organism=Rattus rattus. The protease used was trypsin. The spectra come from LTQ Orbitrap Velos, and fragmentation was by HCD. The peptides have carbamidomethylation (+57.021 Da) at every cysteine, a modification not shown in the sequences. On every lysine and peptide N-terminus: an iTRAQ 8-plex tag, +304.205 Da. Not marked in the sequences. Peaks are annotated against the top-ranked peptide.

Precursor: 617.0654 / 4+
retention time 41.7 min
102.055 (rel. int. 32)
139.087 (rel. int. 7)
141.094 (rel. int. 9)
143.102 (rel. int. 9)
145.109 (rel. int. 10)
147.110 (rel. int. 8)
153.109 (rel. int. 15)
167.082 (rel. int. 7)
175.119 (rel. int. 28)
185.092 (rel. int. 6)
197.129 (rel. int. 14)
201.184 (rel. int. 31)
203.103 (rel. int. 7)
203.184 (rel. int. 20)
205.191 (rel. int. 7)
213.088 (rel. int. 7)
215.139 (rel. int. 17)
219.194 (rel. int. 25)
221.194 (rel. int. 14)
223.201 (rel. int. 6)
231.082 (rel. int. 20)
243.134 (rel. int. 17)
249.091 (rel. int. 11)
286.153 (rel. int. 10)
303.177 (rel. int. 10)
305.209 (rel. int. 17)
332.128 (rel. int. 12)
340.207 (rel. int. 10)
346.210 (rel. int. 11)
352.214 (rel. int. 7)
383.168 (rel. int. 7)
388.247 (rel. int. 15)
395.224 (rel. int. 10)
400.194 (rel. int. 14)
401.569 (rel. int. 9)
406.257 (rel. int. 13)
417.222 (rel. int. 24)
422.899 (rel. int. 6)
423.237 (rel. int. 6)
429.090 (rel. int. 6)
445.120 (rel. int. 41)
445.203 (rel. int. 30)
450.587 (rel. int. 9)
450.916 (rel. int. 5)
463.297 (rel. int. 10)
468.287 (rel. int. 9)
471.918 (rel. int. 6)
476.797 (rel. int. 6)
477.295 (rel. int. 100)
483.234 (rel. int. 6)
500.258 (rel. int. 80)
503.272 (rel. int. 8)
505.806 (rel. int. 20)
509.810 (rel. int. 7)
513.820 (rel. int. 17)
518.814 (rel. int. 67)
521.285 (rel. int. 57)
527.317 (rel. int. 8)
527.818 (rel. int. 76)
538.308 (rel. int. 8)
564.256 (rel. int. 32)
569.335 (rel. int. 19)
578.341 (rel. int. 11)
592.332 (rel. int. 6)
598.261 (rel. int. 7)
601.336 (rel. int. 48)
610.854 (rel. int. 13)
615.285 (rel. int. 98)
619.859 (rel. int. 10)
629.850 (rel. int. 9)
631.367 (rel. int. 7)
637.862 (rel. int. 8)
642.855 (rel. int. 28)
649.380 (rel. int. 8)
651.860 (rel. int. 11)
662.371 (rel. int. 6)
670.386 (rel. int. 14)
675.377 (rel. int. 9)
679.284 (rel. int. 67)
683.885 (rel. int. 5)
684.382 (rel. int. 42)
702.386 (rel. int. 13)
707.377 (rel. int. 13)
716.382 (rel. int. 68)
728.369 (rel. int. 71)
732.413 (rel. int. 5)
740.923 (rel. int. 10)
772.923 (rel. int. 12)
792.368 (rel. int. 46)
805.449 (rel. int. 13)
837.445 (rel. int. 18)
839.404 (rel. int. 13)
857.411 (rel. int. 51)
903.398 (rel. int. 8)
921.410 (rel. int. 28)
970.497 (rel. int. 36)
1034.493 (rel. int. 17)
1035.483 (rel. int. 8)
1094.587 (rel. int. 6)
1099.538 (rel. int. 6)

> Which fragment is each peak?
{"175.119": "y1", "303.177": "y2", "417.222": "y3", "564.256": "y4", "679.284": "y5", "792.368": "y6", "921.410": "y7", "1034.493": "y8", "406.257": "b1", "521.285": "b2", "477.295": "b3++", "527.818": "b4++", "601.336": "b5++", "651.860": "b6++", "716.382": "b7++", "772.923": "b8++", "837.445": "b9++", "286.153": "y2-NH3", "400.194": "y3-NH3", "500.258": "y4-CH4SO", "615.285": "y5-CH4SO", "728.369": "y6-CH4SO", "857.411": "y7-CH4SO", "903.398": "y7-H2O", "970.497": "y8-CH4SO", "1099.538": "y9-CH4SO", "503.272": "b2-H2O", "468.287": "b3-H2O++", "518.814": "b4-H2O++", "592.332": "b5-H2O++", "642.855": "b6-H2O++", "707.377": "b7-H2O++", "215.139": "internal EL-CO", "231.082": "internal TM[Oxidation]-H2O", "243.134": "internal EL", "249.091": "internal TM[Oxidation]", "631.367": "internal DKT-H2O", "649.380": "internal DKT", "102.055": "imm E", "305.209": "whole tag", "1035.483": "y8 iso1"}

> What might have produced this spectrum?
TDKTM[Oxidation]TELEIDM[Oxidation]NQR
Conf.: confident, 99%
Alternatives: none close

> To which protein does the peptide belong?
Ubiquitin carboxyl-terminal hydrolase (Usp5, A6ILL7, Rattus norvegicus), residues 289 to 303.

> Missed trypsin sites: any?
1 in total, after K3.

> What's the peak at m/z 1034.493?
The peak at m/z 1034.493 belongs to y8, i.e. the last 8 residues (LEIDMNQR), charge 1+.